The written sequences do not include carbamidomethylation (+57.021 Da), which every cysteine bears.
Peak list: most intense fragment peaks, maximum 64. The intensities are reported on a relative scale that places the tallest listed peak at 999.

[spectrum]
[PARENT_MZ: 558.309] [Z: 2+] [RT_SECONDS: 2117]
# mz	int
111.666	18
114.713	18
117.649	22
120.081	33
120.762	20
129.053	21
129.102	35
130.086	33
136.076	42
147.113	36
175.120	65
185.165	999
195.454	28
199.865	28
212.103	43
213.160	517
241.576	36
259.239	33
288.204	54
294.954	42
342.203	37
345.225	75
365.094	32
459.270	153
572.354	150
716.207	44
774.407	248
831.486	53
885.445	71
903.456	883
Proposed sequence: LVESDINGLR, 99%
Mods: none
Formula: C47H82N14O17
Calculated monoisotopic mass: 1114.5982 Da
Observed mass: 1114.603 Da
Order not fixed by the main ion series: L1-V2, S4-D5
Explained peaks:
  175.12 y1
  185.17 a2
  213.16 b2
  288.20 y2
  342.20 b3
  345.23 y3
  459.27 y4
  572.35 y5
  774.41 y7
  885.45 y8-H2O
  903.46 y8

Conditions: The biological source of the sample is Homo sapiens. The peptide ions were fragmented by HCD.